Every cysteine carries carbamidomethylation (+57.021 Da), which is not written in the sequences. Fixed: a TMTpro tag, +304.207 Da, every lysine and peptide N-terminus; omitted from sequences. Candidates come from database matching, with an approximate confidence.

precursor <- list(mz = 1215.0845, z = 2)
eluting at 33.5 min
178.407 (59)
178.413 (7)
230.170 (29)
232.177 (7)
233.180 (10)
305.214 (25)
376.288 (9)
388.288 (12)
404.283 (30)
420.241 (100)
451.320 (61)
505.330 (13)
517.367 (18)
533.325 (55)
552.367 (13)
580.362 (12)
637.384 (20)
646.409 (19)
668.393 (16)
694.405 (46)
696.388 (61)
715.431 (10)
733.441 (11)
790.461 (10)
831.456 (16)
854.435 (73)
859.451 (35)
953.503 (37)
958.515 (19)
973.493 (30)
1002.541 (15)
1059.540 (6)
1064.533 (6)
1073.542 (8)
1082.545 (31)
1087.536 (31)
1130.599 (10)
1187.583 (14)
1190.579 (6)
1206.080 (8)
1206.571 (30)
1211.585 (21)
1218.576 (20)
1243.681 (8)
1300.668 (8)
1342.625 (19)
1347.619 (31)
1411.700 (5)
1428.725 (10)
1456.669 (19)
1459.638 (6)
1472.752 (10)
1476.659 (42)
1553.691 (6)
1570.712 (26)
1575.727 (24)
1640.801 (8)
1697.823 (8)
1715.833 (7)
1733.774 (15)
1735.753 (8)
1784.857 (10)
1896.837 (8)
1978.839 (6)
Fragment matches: 305.21: tag ion | 420.24: b1 | 451.32: y1 | 505.33: a2 | 533.33: b2 | 580.36: y2 | 637.38: y3 | 668.39: a3 | 694.41: y4 | 696.39: b3 | 831.46: a4 | 854.44: y5 | 859.45: b4 | 953.50: y6 | 973.49: b5 | 1059.54: a6 | 1064.53: y7-H2O | 1082.55: y7 | 1087.54: b6 | 1190.58: a7 | 1206.08: prec-H2O^2 | 1206.57: prec-NH3^2 | 1211.59: y8 | 1218.58: b7 | 1342.63: y9 | 1347.62: b8 | 1456.67: y10 | 1459.64: b9-NH3 | 1476.66: b9 | 1553.69: y11-NH3 | 1570.71: y11 | 1575.73: b10 | 1733.77: y12 | 1735.75: b11 | 1896.84: y13 | 1978.84: b14
Candidate sequences:
* DIYYNNMEEVCGGEK: high
Modified residues: only the fixed ones; Molecular formula: C92[13C]14H163N21[15N]4O35S2; Theoretical neutral mass: 2428.1536 Da; Share of listed intensity explained: 72%; Backbone bonds with an ion: 14 of 14; From protein: Atlastin-3 (ATL3, Q6DD88); Position in protein: 361-375; Species: Homo sapiens; Observed mass: 2428.154 Da

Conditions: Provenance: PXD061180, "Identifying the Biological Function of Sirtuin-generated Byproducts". This sample is of Homo sapiens origin. Recorded for this sample: strain: HCT116; material: cell lysate; extract: soluble fraction after 48-58 °C heat gradient; multiplexed treatments: water control, O-acetyl-ADP-ribose, ADP-ribose, nicotinamide, NAD, AMP (1 mM each). The sample was digested using trypsin. Instrument: Orbitrap Fusion Lumos; fragmentation: HCD.